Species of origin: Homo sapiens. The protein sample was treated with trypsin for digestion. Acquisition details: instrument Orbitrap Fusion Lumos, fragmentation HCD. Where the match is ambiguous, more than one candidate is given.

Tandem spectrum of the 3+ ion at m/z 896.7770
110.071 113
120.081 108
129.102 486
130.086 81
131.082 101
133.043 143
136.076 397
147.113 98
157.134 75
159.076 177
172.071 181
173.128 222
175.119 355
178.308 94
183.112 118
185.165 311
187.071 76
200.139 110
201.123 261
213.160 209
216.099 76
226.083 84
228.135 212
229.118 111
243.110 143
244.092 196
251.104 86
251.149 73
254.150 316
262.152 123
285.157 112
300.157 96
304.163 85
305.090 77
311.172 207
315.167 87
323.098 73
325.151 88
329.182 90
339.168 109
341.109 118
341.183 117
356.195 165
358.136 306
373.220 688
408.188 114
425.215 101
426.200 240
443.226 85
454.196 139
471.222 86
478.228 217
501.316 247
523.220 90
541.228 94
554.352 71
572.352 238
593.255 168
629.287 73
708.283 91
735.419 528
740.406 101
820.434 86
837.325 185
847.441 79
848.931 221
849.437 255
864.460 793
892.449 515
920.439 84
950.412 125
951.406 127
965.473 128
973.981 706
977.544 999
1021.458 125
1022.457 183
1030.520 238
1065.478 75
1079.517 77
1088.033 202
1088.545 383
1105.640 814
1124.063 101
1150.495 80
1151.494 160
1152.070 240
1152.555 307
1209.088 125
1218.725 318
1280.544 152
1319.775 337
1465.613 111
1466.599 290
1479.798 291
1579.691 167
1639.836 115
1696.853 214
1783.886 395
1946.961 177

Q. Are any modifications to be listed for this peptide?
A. Yes, namely carbamidomethylation on C12 and carbamidomethylation on C13.

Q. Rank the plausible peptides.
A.
1. ASLNGADIYSGC(cam)C(cam)TLKIEYAKPTR, probability 99%

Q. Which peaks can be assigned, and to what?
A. 175.119 = y(1), 373.220 = y(3), 501.316 = y(4), 572.352 = y(5), 735.419 = y(6), 864.460 = y(7), 977.544 = y(8), 1105.640 = y(9), 1218.725 = y(10), 1319.775 = y(11), 1479.798 = y(12), 740.406 = y(12)^2+, 1639.836 = y(13), 1696.853 = y(14), 848.931 = y(14)^2+, 1783.886 = y(15), 892.449 = y(15)^2+, 1946.961 = y(16), 973.981 = y(16)^2+, 1030.520 = y(17)^2+, 1088.033 = y(18)^2+, 1152.070 = y(20)^2+, 1209.088 = y(21)^2+, 159.076 = b(2), 443.226 = b(5), 629.287 = b(7), 356.195 = y(3)-NH3, 847.441 = y(7)-NH3, 965.473 = y(16)-NH3^2+, 1079.517 = y(18)-NH3^2+, 254.150 = b(3)-H2O, 425.215 = b(5)-H2O, 426.200 = b(5)-NH3, 131.082 = a(2), 172.071 = internal NG, 173.128 = internal SL-CO, 183.112 = internal SL-H2O, 187.071 = internal AD, 200.139 = internal AK, 201.123 = internal SL, 228.135 = internal LN, 229.118 = internal DI, 243.110 = internal NGA, 244.092 = internal GAD, 251.104 = internal YS, 285.157 = internal LNG, 300.157 = internal ADI, 305.090 = internal SGC(cam), 315.167 = internal SLN, 358.136 = internal NGAD, 133.043 = imm. C(cam), 136.076 = imm. Y, 849.437 = y(14)^2+ 13C